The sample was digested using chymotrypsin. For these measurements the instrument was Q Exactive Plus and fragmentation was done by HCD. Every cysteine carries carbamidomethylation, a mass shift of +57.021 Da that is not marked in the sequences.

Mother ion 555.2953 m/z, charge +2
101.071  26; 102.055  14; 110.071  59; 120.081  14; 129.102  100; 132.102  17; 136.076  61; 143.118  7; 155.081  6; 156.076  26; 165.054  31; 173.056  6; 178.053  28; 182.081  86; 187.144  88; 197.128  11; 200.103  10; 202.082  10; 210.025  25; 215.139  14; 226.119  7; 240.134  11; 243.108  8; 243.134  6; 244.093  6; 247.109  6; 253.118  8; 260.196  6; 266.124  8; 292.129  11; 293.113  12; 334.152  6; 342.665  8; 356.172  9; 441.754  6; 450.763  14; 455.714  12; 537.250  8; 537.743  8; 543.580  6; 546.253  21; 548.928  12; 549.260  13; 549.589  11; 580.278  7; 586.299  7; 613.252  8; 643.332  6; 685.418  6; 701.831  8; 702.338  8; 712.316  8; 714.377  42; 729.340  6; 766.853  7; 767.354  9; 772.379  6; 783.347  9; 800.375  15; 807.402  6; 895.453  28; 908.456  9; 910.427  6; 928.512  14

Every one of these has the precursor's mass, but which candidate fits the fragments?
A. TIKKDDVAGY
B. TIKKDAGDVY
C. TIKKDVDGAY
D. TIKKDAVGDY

C, sequence TIKKDVDGAY. The number of matched b and y ions is 5 for A, 5 for B, 7 for C and 5 for D.

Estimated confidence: very strong, 99%
Fragment matches: 136.076 (imm(Y)) | 182.081 (y1) | 187.144 (a2) | 197.128 (b2-H2O) | 215.139 (b2) | 244.093 (internal DGA) | 253.118 (y2) | 292.129 (y3-H2O) | 685.418 (b6) | 767.354 (y7) | 895.453 (y8) | 928.512 (b9)